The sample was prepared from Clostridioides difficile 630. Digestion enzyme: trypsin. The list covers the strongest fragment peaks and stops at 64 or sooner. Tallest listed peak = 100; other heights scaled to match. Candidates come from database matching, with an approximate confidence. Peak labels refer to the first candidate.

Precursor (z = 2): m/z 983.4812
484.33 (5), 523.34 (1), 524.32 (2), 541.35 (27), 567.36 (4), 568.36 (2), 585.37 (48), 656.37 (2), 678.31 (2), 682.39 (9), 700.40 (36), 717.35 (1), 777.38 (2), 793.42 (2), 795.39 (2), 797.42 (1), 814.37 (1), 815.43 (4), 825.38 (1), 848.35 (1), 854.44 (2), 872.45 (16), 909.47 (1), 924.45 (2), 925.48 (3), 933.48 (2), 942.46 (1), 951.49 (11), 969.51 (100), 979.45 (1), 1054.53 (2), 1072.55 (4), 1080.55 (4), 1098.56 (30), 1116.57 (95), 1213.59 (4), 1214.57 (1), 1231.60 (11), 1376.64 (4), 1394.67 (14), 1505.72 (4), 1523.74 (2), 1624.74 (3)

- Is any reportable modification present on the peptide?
  None to report.

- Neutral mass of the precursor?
  A neutral mass of 1964.948 Da follows from (m/z − 1.00728) × 2.

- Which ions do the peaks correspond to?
  484.33 y(4)+, 585.37 y(5)+, 700.40 y(6)+, 815.43 y(7)+, 872.45 y(8)+, 969.51 y(9)+, 1116.57 y(10)+, 1231.60 y(11)+, 1394.67 y(12)+, 567.36 y(5)-H2O+, 682.39 y(6)-H2O+, 797.42 y(7)-H2O+, 854.44 y(8)-H2O+, 951.49 y(9)-H2O+, 1098.56 y(10)-H2O+, 1213.59 y(11)-H2O+, 1214.57 y(11)-NH3+, 1376.64 y(12)-H2O+, 717.35 b(6)-H2O+, 979.45 b(8)-H2O+

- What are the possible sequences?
  DLLTEYDFPGDDTPIVR 0.99

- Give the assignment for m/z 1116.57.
  The peak at m/z 1116.57 is the ion y(10)+, which here means the last 10 residues (FPGDDTPIVR), charge 1+.

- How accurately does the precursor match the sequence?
  Taking 983.4756 as the calculated m/z, the error equals +5.6 ppm.

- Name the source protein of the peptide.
  Elongation factor Tu (tuf1, Q18CE4), residues 157 to 173.

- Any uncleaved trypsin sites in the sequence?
  No, none.